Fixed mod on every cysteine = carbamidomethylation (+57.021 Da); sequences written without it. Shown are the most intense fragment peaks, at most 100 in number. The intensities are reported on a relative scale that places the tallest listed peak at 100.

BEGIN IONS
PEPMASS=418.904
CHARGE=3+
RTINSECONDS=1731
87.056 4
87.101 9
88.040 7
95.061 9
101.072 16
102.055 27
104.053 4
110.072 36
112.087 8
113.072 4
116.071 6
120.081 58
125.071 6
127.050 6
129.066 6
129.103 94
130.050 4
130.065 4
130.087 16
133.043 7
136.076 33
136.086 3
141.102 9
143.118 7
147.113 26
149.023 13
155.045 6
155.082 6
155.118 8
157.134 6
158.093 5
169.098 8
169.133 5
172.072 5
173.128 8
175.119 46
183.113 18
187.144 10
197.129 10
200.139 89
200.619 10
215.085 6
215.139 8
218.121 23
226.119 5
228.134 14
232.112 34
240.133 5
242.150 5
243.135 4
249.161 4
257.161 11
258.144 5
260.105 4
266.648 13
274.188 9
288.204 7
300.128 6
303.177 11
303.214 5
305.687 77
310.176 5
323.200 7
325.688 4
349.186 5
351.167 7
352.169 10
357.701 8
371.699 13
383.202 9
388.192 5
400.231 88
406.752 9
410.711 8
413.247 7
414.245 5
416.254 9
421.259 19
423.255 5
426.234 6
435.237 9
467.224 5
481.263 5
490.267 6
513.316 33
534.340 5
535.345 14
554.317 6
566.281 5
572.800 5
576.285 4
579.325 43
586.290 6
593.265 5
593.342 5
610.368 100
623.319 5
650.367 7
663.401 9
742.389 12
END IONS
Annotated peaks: immonium E at 102.055, immonium H at 110.072, immonium R-17 at 112.087, immonium F at 120.081, y1-17 at 158.093, y1 at 175.119, y4^2 at 200.619, int(PGA) at 226.119, y5^2 at 257.161, y3 at 303.177, y6^2 at 325.688, b6^2 at 371.699, y4-17 at 383.202, b3-17 at 388.192, y4 at 400.231, int(ETVH) at 467.224, y9-18^2 at 481.263, y9^2 at 490.267, y5 at 513.316, y10^2 at 554.317, y6 at 650.367, b6 at 742.389
Call: FKETVHIPGAR (high)
Chemical formula: C57H91N17O15
Theoretical neutral mass: 1253.6881 Da
Share of listed intensity explained: 29%
Bonds covered: 7 of 10
Precursor neutral mass: 1253.690 Da

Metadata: Organisms in this study: Homo sapiens and Mus musculus. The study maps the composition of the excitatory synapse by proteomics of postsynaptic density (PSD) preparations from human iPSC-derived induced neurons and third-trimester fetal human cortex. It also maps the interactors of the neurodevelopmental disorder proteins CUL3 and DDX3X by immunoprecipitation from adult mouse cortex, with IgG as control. Conditions of this sample: strain: hiPSC-derived induced neurons; material: induced neurons; time: 3 weeks; extract: postsynaptic density fraction. The proteins had been digested by trypsin. Instrument: Q Exactive (fragmentation by HCD).